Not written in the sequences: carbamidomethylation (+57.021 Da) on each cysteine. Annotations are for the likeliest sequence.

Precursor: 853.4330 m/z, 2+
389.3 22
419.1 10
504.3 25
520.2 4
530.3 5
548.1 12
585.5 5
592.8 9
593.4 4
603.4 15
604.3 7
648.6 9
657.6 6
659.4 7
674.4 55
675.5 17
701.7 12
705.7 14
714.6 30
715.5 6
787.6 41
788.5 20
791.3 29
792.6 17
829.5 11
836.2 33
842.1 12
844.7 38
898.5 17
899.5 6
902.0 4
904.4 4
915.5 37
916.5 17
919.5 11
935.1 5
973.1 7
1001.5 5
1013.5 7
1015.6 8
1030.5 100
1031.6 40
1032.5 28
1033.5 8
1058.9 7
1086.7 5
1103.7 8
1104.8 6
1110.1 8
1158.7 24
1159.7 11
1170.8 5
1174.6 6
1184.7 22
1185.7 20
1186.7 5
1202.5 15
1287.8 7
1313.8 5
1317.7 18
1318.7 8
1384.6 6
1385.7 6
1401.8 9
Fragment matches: 389.3 (y3+ +TLR); 504.3 (y4+ +D); 603.4 (y5+ +V); 674.4 (y6+ +A); 787.6 (y7+ +L); 915.5 (y8+ +Q); 1030.5 (y9+ +D); 1158.7 (y10+ +K); 1287.8 (y11+ +E); 1401.8 (y12+ +N); 701.7 (y12++); 419.1 (b3+ +[Delta:H(2)C(2)]-MFN); 791.3 (b6+ +EKD); 919.5 (b7+ +Q); 1032.5 (b8+ +L); 1103.7 (b9+ +A); 1202.5 (b10+ +V); 1317.7 (b11+ +D); 585.5 (y5-H2O+); 898.5 (y8-NH3+); 1013.5 (y9-NH3+); 530.3 (b4-H2O+); 1015.6 (b8-NH3+); 1184.7 (b10-H2O+); 520.2 (a4+); 1174.6 (a10+); 844.7 (prec-H2O++); 604.3 (y5+ isotope); 675.5 (y6+ isotope); 788.5 (y7+ isotope); 899.5 (y8-NH3+ isotope); 916.5 (y8+ isotope); 1031.6 (y9+ isotope); 1033.5 (b8+ isotope); 1104.8 (b9+ isotope); 1159.7 (y10+ isotope); 1185.7 (b10-H2O+ isotope); 1318.7 (b11+ isotope)
Proposed peptides:
#1 [Delta:H(2)C(2)]-MFNEKDQLAVDTLR (prob. 80%)
Observed mass: 1704.851 Da

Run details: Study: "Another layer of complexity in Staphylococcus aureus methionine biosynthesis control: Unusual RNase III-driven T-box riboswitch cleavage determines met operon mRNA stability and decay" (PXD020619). Organism: Staphylococcus aureus subsp. aureus str. Newman. Glass-bead lysis, TCEP reduction, iodoacetamide alkylation, tryptic in-solution digest, C18 ZipTip desalting; nanoLC (20 cm C18, 180 min acetonitrile gradient) on Orbitrap Elite/Velos Pro, full scan at 60,000 resolution, top-20 CID MS/MS in ion trap. Sample details: strain: Newman; material: cells; medium: chemically defined medium without methionine; treatment: methionine addition after methionine deprivation; dose: 10 mM methionine. Enzyme used for proteolysis: trypsin. MS2 resolution: low (0.5 m/z tolerance).